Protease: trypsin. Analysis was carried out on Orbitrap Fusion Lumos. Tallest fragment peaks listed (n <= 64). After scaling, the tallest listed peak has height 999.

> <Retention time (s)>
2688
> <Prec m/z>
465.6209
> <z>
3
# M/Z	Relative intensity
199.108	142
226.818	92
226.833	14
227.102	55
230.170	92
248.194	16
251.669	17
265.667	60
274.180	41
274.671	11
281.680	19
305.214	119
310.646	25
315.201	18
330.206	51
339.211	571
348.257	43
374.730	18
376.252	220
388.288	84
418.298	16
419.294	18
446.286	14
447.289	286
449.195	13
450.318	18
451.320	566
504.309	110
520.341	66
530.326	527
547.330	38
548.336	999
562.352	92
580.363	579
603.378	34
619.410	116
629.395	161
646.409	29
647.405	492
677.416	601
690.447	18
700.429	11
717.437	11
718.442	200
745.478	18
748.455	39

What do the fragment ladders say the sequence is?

The precursor ion at m/z 465.6209 carries charge 3+, so its neutral mass is 1393.841 Da.

y ions, from the C-terminus, starting at water plus a proton (19.018):
y1 451.320: +432.302 = K(+304.21)
y2 580.363: +129.043 = E
y3 677.416: +97.053 = P
y4 748.455: +71.039 = A
Spacing between the final y ion and MH+: 646.39 = tentatively R + W, after taking off the terminal +304.21, order unknown

For the b series, read from the N-terminus and start from a proton (1.007):
b1 376.252: +375.245 = A with the terminal +304.21
b2 447.289: +71.037 = A
b3 548.336: +101.047 = T
b4 647.405: +99.069 = V
b5 718.442: +71.037 = A
The last b ion falls 658.40 short of MH+ minus water, which corresponds to a stretch of undetermined residues

The assignment is [TMTpro]-AATVAPEK[TMTpro], and calculation gives its mass as 1393.843 Da.

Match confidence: secure
Marked peaks: {"199.11": "int. PE-28", "227.10": "int. PE", "281.68": "y2-18(2+)", "305.21": "intact tag", "330.21": "y3-18(2+)", "339.21": "y3(2+)", "348.26": "a1", "374.73": "y4(2+)", "376.25": "b1", "419.29": "a2", "447.29": "b2", "451.32": "y1", "520.34": "a3", "530.33": "b3-18", "548.34": "b3", "562.35": "y2-18", "580.36": "y2", "619.41": "a4", "629.40": "b4-18", "647.41": "b4", "677.42": "y3", "690.45": "a5", "700.43": "b5-18", "718.44": "b5", "748.46": "y4"}